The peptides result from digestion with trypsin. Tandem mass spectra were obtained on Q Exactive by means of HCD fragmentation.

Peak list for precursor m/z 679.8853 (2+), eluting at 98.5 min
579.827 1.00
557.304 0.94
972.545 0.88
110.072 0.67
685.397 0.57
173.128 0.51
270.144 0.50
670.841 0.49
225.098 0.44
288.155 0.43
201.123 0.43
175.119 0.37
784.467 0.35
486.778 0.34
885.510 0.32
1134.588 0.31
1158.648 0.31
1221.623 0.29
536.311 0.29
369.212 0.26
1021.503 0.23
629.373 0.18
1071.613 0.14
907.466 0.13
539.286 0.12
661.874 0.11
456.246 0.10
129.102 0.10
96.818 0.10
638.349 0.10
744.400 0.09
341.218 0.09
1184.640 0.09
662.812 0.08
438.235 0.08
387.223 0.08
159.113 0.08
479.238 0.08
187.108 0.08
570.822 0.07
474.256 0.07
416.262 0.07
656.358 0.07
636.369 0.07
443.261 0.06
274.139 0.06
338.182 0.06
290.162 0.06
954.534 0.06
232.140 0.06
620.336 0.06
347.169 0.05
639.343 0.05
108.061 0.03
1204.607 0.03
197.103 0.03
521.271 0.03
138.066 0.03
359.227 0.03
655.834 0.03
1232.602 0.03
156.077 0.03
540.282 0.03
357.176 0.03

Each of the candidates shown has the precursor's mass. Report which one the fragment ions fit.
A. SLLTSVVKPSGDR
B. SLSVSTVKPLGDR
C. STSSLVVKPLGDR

Choice B (SLSVSTVKPLGDR). Ion matches (b and y): 7 for A, 19 for B and 7 for C.

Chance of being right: 0.99
Fragment ions: 579.827 = y11²⁺; 557.304 = y5; 972.545 = y9; 685.397 = y6; 173.128 = a2; 270.144 = b3-H2O; 288.155 = b3; 201.123 = b2; 175.119 = y1; 784.467 = y7; 486.778 = y9²⁺; 885.510 = y8; 1158.648 = y11; 536.311 = y10²⁺; 369.212 = b4-H2O; 1071.613 = y10; 456.246 = b5-H2O; 1184.640 = b12; 387.223 = b4; 159.113 = internal SV-CO; 187.108 = internal SV; 570.822 = y11-H2O²⁺; 474.256 = b5; 656.358 = b7-H2O; 636.369 = y12²⁺; 443.261 = y8²⁺; 274.139 = internal SVS; 954.534 = y9-H2O; 347.169 = y3; 359.227 = a4; 540.282 = y5-NH3